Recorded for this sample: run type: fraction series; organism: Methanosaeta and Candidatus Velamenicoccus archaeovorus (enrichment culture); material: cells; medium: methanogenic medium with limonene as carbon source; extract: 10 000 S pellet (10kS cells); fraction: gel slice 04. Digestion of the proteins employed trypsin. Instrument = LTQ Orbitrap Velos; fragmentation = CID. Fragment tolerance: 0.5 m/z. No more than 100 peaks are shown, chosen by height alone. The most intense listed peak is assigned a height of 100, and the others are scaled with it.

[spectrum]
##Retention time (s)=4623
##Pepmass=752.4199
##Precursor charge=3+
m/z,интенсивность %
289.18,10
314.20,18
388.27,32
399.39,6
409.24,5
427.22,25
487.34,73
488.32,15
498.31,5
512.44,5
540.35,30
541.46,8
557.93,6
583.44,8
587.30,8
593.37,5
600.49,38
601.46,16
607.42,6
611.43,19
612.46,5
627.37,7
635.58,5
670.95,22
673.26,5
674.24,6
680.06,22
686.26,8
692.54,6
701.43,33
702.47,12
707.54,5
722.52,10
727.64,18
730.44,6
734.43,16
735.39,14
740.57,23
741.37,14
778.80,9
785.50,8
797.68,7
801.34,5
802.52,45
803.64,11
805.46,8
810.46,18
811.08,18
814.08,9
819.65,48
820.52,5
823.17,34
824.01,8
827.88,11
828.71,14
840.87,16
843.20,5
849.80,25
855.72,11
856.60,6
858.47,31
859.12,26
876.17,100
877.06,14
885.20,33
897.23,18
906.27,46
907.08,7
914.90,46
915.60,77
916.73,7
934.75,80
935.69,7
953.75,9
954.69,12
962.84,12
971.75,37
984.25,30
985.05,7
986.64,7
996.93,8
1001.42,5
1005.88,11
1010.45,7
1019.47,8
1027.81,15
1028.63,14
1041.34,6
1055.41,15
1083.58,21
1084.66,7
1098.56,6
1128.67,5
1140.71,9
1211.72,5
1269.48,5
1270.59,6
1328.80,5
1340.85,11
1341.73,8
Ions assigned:
y2 +NR	289.18
y3 +V	388.27
y4 +V	487.34
y5 +L	600.49
y6 +T	701.43
y7 +T	802.52
y8 +L	915.60
y9 +A	986.64
y11^2 +GE	587.30
y15^2	823.17
y16^2 +A	858.47
y17^2 +I	914.90
y18^2 +I	971.75
b3 +SLL	314.20
b4 +I	427.22
b5 +I	540.35
b6 +A	611.43
b7 +E	740.57
b9 +DV	954.69
b10 +E	1083.58
b11 +G	1140.71
b13 +EA	1340.85
b13^2	670.95
b14^2 +L	727.64
b16^2 +TT	828.71
b17^2 +L	885.20
b18^2 +V	934.75
b19^2 +V	984.25
y7-NH3	785.50
y15-H2O^2	814.08
b4-H2O	409.24
b6-H2O	593.37
b7-H2O	722.52
b16-H2O^2	819.65
b17-H2O^2	876.17
a5	512.44
y4 iso1	488.32
b5 iso1	541.46
y5 iso1	601.46
b6 iso1	612.46
y6 iso1	702.47
b7 iso1	741.37
y7 iso1	803.64
y8 iso1	916.73
b13 iso1	1341.73
Best candidate: SLLIIAEDVEGEALTTLVVNR 99%
Modified residues: none | Precursor mass error: -1.8 ppm | Intensity explained: 67% | Cleavages seen: 16 of 20 | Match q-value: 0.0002